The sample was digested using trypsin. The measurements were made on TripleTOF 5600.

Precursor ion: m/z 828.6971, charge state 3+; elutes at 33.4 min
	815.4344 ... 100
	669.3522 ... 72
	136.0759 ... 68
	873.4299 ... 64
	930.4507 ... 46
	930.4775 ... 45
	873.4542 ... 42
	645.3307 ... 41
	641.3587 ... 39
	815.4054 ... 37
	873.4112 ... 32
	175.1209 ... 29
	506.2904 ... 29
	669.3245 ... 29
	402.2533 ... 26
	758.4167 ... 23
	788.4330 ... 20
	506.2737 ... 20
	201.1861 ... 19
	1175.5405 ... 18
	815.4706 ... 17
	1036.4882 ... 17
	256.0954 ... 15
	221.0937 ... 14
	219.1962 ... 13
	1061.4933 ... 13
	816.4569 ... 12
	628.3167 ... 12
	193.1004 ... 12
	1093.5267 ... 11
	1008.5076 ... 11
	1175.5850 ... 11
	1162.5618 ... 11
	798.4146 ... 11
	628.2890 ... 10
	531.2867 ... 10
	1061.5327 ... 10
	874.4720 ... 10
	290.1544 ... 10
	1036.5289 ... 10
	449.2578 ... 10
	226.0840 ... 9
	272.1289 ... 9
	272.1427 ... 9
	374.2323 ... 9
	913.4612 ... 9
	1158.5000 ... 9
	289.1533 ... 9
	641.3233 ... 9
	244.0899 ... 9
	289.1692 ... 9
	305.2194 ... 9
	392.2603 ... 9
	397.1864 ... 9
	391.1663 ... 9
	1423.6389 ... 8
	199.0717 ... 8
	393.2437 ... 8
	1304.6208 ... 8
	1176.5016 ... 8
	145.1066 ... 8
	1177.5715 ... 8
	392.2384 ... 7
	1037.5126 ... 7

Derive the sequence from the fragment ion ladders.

The precursor's neutral mass is 2483.069 Da, given m/z 828.6971 and charge 3+.

y series, read from the C-terminus, beginning at water plus a proton (19.018):
y1 175.1209: +156.1031 = R
y3 402.2533: +227.1324 = possibly A + R, or L/I + N, or Q + V (order not shown)
y4 531.2867: +129.0334 = E
y5 645.3307: +114.0440 = N
y6 758.4167: +113.0860 = L/I
y7 815.4344: +57.0177 = G
y8 930.4507: +115.0163 = D
y9 1061.4933: +131.0426 = M
y10 1175.5405: +114.0472 = N
Final y -> MH+: 1308.54 = a gap (residues unknown)

The b ions, taken from the N-terminus, build up from a proton (1.007):
b1 392.2384: +391.2311 = S with the terminal +304.21
b2 449.2578: +57.0194 = G
b3 506.2904: +57.0326 = G
b4 669.3522: +163.0618 = Y
b6 873.4299: +204.0777 = possibly F + G (order not shown)
b7 1036.4882: +163.0583 = Y
b8 1093.5267: +57.0385 = G
b(n) 1423.6389: +330.1122 = a gap (residues unknown)

Between the cleavages of b 1093.5267 and y 1175.5405, by the precursor mass: 216.02 = a gap (residues unknown)

Combined: [iTRAQ8plex]-SGGY<204.0777>YG<216.02>NMDGLNE<227.1324>R. These steps give only the mass of each gap. L = Leu or Ile.

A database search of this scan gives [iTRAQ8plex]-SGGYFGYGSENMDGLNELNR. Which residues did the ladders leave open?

Gap 204.0777 -> FG (204.090)
Gap 216.02 -> SE (216.075)
Gap 227.1324 -> LN (227.127)
Its calculated mass is 2483.133 Da, and the precursor gives 2483.069.

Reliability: 99%
Annotated peaks: 136.0759 imm. Y | 175.1209 y1 | 244.0899 int(EN) | 392.2384 b1 | 402.2533 y3 | 449.2578 b2 | 506.2904 b3 | 531.2867 y4 | 628.3167 y5-NH3 | 641.3587 a4 | 645.3307 y5 | 669.3522 b4 | 758.4167 y6 | 798.4146 b5-H2O | 815.4344 y7 | 873.4299 b6 | 930.4507 y8 | 1008.5076 a7 | 1036.4882 b7 | 1061.4933 y9 | 1093.5267 b8 | 1158.5000 y10-NH3 | 1162.5618 b9-H2O | 1175.5405 y10 | 1423.6389 b11